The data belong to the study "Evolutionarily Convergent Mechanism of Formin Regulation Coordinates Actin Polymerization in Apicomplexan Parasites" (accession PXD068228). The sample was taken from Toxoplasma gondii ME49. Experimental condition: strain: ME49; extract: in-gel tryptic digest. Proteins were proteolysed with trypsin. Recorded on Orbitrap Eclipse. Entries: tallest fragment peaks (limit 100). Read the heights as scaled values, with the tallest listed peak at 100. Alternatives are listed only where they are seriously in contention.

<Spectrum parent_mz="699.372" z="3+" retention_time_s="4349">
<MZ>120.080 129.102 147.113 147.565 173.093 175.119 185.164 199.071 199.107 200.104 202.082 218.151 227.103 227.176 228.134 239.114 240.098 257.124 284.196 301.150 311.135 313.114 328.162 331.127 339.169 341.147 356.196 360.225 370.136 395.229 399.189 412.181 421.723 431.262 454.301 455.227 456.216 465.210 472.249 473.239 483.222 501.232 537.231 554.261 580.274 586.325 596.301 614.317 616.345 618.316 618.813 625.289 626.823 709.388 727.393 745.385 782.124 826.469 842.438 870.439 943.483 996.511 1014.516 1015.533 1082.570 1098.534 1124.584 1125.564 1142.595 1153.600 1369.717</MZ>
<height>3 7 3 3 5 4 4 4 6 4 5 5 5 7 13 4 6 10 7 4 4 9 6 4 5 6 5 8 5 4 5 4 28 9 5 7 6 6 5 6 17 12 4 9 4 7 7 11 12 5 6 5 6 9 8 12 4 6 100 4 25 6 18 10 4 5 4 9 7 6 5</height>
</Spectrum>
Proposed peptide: GGSEGLLLVQQATPENAAAAAK
Probability: 99%
Calculated monoisotopic mass: 2095.0909 Da; Matched intensity: 81%; Backbone bonds with an ion: 16 of 21; Source protein: FUSE-binding protein 2 / KH-type splicing regulatory protein (FUBP2, A0A125YI48); Protein positions: 511-532; Observed mass: 2095.094 Da
Labelled peaks: 147.113 = y1 +K | 218.151 = y2 +A | 360.225 = y4 +AA | 431.262 = y5 +A | 616.345 = y7 +NA | 745.385 = y8 +E | 842.438 = y9 +P | 421.723 = y9(2+) | 943.483 = y10 +T | 472.249 = y10(2+) | 1014.516 = y11 +A | 1142.595 = y12 +Q | 1369.717 = y14 +VQ | 202.082 = b3 +GGS | 331.127 = b4 +E | 501.232 = b6 +GL | 614.317 = b7 +L | 727.393 = b8 +L | 826.469 = b9 +V | 1082.570 = b11 +QQ | 129.102 = y1-18 | 996.511 = y11-18 | 1124.584 = y12-18 | 1125.564 = y12-17 | 626.823 = y13-18(2+) | 313.114 = b4-18 | 370.136 = b5-18 | 483.222 = b6-18 | 596.301 = b7-18 | 709.388 = b8-18 | 473.239 = a6 | 586.325 = a7 | 173.093 = internal AT | 199.107 = internal TP | 200.104 = internal QA | 227.103 = internal PE | 227.176 = internal LL | 228.134 = internal VQ | 257.124 = internal QQ | 284.196 = internal GLL | 301.150 = internal QAT | 328.162 = internal QQA | 341.147 = internal PEN | 356.196 = internal VQQ | 399.189 = internal ATPE | 412.181 = internal PENA | 454.301 = internal LLVQ | 554.261 = internal PENAAA